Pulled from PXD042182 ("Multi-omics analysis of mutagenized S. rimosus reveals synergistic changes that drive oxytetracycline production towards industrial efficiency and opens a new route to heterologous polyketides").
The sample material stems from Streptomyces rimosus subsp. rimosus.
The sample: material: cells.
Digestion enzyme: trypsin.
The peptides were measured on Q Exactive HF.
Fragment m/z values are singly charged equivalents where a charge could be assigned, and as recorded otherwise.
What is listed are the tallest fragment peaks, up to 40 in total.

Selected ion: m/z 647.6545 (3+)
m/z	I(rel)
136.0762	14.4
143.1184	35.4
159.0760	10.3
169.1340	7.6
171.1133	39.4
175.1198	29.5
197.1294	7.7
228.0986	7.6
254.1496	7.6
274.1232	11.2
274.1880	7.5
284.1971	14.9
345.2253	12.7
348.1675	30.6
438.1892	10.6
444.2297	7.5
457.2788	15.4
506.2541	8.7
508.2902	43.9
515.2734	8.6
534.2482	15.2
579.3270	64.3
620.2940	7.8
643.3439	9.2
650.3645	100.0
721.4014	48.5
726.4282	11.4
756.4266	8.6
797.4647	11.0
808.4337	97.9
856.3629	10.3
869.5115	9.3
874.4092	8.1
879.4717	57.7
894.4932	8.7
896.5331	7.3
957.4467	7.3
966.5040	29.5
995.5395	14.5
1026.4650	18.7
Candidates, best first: {"AVIC[+57.0215]ASTGNTSASAAAYAVR": "99%"}
PTMs: carbamidomethylation on C4
Chemical formula: C80H133N25O29S
Calculated mass: 1939.9422 Da
Mass error: -0.3 ppm
Share of listed intensity explained: 73%
Bonds covered: 14 of 19
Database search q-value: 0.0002
Order taken from the database: A1-V2, A5-N9
Labelled peaks:
136.0762,Imm-Y
143.1184,a2
159.0760,int. AS
171.1133,b2
175.1198,y1
274.1232,int. IC[+57.0215]
274.1880,y2
284.1971,b3
345.2253,y3
444.2297,b4
508.2902,y4
579.3270,y5
650.3645,y6
721.4014,y7
808.4337,y8
874.4092,b9
879.4717,y9
957.4467,b10-H2O
966.5040,y10